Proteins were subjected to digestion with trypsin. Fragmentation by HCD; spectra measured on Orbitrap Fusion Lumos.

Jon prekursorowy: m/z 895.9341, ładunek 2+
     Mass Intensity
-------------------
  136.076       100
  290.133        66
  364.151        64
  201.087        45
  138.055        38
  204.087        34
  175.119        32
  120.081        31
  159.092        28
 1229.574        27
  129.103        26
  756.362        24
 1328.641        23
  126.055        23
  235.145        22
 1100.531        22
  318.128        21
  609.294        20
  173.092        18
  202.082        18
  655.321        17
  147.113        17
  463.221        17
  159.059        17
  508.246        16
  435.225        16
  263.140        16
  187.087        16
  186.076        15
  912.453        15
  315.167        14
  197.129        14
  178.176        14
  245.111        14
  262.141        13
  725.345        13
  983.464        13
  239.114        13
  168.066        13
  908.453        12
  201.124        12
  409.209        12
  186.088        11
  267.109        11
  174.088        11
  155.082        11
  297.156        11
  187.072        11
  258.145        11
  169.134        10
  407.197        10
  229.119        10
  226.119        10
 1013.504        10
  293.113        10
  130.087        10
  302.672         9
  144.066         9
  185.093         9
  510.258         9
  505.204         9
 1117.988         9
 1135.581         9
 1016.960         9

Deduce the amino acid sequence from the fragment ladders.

In neutral form, the 2+ precursor at m/z 895.9341 has a mass of 1789.854 Da.

The y series is read from the C-terminus and starts from water plus a proton (19.018):
y1 147.113: +128.095 = K
y3 407.197: +260.084 = perhaps E + M (order unknown)
y4 508.246: +101.049 = T
y5 609.294: +101.048 = T
y6 756.362: +147.068 = F
y? 912.453: +156.091 = perhaps R, or G + V (order unknown)
y? 1013.504: +101.051 = T
y? 1100.531: +87.027 = S
y? 1229.574: +129.043 = E
y? 1328.641: +99.067 = V
From the final y ion to the full peptide (MH+): 462.22 = a gap of unknown composition

b series from the N-terminal end, starting value H+ (1.007):
b2 201.087: +200.080 = perhaps A + E (order unknown)
b3 364.151: +163.064 = Y
b4 463.221: +99.070 = V

Combined: [200.080]YVVEST[156.091]FTT[260.084]K. These steps give only the mass of each gap.

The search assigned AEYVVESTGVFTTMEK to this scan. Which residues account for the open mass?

200.080 = AE (calculated 200.080)
156.091 = GV (calculated 156.090)
260.084 = ME (calculated 260.083)
Calculated mass 1789.844 Da; observed 1789.854 Da.

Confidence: firm
Matched peaks:
147.113  y1
407.197  y3
508.246  y4
609.294  y5
756.362  y6
912.453  y8
1013.504  y9
1100.531  y10
1229.574  y11
1328.641  y12
201.087  b2
364.151  b3
463.221  b4
129.103  y1-H2O
130.087  y1-NH3
258.145  y2-H2O
173.092  a2
435.225  a4
318.128  EST internal
120.081  immonium F
136.076  immonium Y